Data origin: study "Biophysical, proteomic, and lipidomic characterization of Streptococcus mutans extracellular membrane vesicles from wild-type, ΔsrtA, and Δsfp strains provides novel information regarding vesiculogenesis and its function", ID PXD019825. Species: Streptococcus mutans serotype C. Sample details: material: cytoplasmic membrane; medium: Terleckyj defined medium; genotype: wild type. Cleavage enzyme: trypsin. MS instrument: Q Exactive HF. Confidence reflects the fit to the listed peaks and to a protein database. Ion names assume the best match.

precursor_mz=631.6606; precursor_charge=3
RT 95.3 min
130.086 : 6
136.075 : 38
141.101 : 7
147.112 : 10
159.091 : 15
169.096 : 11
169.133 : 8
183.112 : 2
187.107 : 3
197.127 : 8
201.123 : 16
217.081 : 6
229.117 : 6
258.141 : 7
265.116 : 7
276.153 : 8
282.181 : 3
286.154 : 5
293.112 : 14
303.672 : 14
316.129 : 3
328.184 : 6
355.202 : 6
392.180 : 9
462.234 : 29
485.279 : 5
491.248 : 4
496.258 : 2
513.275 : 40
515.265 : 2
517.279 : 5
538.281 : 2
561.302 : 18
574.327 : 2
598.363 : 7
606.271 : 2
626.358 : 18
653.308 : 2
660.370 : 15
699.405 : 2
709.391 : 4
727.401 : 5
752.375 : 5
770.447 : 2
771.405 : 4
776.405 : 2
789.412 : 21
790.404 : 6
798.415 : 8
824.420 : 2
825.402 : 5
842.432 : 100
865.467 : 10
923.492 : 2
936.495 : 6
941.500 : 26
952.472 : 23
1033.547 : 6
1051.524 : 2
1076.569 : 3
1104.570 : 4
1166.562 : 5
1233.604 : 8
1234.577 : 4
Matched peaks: 147.112 is y1, 276.153 is y2, 462.234 is y3, 561.302 is y4, 660.370 is y5, 789.412 is y6, 952.472 is y7, 1051.524 is y8, 1166.562 is y9, 513.275 is b5, 626.358 is b6, 727.401 is b7, 842.432 is b8, 941.500 is b9, 1104.570 is b10, 1233.604 is b11, 130.086 is y1-NH3, 258.141 is y2-H2O, 771.405 is y6-H2O, 709.391 is b7-H2O, 355.202 is b7-H2O++, 824.420 is b8-H2O, 825.402 is b8-NH3, 923.492 is b9-H2O, 485.279 is a5, 598.363 is a6, 1076.569 is a10, 201.123 is internal-EV-CO, 217.081 is internal-TD, 229.117 is internal-EV, 265.116 is internal-YE-CO, 286.154 is internal-VW, 293.112 is internal-YE, 316.129 is internal-WE, 328.184 is internal-EVV, 392.180 is internal-VYE, 491.248 is internal-VYEV, 136.075 is Y immonium, 159.091 is W immonium
ID: RGLGELTDVYEVVWEK
Reliability: high, 99%
Mods: none | Calculated monoisotopic mass: 1891.9680 Da | Share of listed intensity explained: 80% | Bonds covered: 11 of 15 | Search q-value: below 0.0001